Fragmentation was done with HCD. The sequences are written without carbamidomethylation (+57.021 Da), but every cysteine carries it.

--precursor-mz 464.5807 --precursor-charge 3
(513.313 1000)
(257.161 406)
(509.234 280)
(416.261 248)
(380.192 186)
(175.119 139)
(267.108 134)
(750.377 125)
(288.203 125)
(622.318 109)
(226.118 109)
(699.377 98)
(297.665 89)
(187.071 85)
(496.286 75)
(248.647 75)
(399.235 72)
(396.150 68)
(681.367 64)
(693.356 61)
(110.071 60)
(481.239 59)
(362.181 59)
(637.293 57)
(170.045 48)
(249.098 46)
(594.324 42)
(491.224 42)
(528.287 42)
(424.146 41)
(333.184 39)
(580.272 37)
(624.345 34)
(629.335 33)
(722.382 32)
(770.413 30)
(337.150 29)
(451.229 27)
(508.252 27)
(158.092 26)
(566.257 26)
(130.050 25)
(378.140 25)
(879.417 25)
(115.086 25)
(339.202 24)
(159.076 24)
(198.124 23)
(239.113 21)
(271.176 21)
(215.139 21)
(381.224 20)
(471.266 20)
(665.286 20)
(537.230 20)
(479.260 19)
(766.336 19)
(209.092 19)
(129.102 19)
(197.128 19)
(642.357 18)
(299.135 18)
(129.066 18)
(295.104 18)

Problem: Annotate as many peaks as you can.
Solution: y_1 at 175.119, y_2 at 288.203, y_3 at 416.261, y_4 at 513.313, y_4++ at 257.161, y_5 at 642.357, y_6 at 699.377, y_7 at 770.413, b_3 at 380.192, b_4 at 509.234, b_5 at 622.318, b_6 at 693.356, b_7 at 750.377, b_8 at 879.417, y_1-NH3 at 158.092, y_2-NH3 at 271.176, y_3-NH3 at 399.235, y_4-NH3 at 496.286, y_4-NH3++ at 248.647, y_5-H2O at 624.345, y_6-H2O at 681.367, b_3-H2O at 362.181, b_4-H2O at 491.224, a_2 at 215.139, a_4 at 481.239, a_5 at 594.324, a_7 at 722.382, internal AG at 129.066, internal GE-CO at 159.076, internal GE at 187.071, internal PQ-CO at 198.124, internal PQ at 226.118, internal EH-CO at 239.113, internal EH-H2O at 249.098, internal EH at 267.108, internal PQL at 339.202, internal EHE-H2O at 378.140, internal EHE at 396.150, internal HELA at 451.229, immonium H at 110.071

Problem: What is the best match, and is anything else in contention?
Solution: LEHELAGEPQLR
Estimated confidence: 99%

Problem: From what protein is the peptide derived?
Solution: Chloride intracellular channel protein 3 (CLIC3, O95833), residues 146 to 157.

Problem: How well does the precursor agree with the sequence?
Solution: The calculated m/z comes out at 464.5808, for an error of -0.1 ppm.

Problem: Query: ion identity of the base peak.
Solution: mz=513.313; ion=y_4; description=the last 4 residues (PQLR), charge 1+

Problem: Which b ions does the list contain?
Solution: b3, b4, b5, b6, b7 and b8.